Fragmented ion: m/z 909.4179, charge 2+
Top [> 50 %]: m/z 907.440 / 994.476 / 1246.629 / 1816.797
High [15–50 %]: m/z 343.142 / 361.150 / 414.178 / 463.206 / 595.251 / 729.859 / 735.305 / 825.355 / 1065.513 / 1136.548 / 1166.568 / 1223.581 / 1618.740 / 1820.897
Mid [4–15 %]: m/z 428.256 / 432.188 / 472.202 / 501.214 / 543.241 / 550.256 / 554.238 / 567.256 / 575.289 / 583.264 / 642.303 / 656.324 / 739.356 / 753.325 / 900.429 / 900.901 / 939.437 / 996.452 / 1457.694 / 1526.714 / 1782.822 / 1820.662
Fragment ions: b3-H2O 343.14 | b3 361.15 | b4-H2O 414.18 | b4 432.19 | y3 463.21 | a5 567.26 | b5 595.25 | b7-H2O 735.31 | y5 739.36 | b7 753.33 | p-NH3²⁺ 900.90 | y7 907.44 | y8 994.48 | y9 1065.51 | y10 1136.55 | y11 1223.58 | y13 1457.69 | y14-H2O 1526.71
Possible peptides:
  C[+57.0215]LSAYSAASPAYIC[+57.0215]QR (prob. 0.99)
Modified residues: carbamidomethylation on C1 and carbamidomethylation on C14
Formula: C77H120N22O25S2
Monoisotopic mass: 1816.8236 Da
Precursor error: -1.3 ppm
Share of listed intensity explained: 52%
Observed mass: 1816.821 Da
Order not fixed by the main ion series: C1-S3, P10-A11, Y12-I13, C14-R16

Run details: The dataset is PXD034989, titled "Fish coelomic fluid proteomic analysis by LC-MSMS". Digestion was done with trypsin. Run on timsTOF Pro.